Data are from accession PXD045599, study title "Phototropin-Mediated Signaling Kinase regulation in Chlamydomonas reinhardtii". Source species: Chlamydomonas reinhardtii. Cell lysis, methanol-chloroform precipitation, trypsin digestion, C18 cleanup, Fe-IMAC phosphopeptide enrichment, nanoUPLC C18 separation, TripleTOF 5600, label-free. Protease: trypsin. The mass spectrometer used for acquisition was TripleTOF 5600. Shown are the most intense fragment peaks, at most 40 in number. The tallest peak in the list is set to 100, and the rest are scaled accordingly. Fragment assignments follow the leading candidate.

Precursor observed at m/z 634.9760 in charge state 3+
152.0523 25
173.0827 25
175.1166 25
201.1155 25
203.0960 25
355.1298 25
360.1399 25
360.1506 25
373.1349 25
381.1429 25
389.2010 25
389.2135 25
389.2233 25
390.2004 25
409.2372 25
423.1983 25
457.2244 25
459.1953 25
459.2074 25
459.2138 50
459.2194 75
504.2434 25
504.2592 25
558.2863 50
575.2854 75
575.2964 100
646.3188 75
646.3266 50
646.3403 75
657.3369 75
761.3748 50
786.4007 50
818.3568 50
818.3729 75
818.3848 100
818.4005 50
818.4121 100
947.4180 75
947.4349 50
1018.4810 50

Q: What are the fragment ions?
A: y1 175.12, y3 389.21, y4 504.24, y5 575.29, y6 646.32, y8 818.36, y9 947.42, b3 360.14, b4 459.21, b5 558.29, b6 657.34, b7 786.40, internal-AEGD 373.13

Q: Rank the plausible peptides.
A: TEEVVVEVAEGDAADVDR
Probability: 0.99

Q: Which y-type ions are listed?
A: y1, y3, y4, y5, y6, y8 and y9.

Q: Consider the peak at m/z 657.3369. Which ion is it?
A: The ion b6 gives the peak at m/z 657.3369; it corresponds to the first 6 residues (TEEVVV), charge 1+.

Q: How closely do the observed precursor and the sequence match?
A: The calculated m/z is 634.9691, so the error is +10.9 ppm.